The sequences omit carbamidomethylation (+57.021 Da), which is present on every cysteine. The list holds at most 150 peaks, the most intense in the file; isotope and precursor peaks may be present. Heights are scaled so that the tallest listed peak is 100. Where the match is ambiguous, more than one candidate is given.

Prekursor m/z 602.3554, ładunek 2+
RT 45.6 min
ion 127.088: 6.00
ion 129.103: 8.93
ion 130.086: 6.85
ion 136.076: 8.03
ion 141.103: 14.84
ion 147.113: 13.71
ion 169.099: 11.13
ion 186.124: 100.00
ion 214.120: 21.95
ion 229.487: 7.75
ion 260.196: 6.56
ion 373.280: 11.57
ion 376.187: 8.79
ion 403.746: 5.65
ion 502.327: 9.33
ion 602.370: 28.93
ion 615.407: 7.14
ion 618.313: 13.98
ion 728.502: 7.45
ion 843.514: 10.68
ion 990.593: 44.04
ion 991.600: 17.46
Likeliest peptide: NVFDLIEIIK
Confidence in the match: firm, 99%
Formula: C57H94N12O16; Mass error: +4.3 ppm; Explained intensity: 74%; Bond coverage: 8 of 9
Annotation: y1-H2O (129.103) | y1-NH3 (130.086) | y1 (147.113) | a2 (186.124) | b2 (214.120) | y2 (260.196) | y3 (373.280) | internal-FDL (376.187) | y4 (502.327) | y5 (615.407) | y6 (728.502) | y7 (843.514) | y8 (990.593) | y8 isotope (991.600)

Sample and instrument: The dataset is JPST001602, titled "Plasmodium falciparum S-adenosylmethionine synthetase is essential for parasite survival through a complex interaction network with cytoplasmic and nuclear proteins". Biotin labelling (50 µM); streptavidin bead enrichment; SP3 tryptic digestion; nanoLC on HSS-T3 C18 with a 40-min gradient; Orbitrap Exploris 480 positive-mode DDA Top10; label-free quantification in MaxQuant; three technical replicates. Enzyme: trypsin. Which fragmentation method? HCD.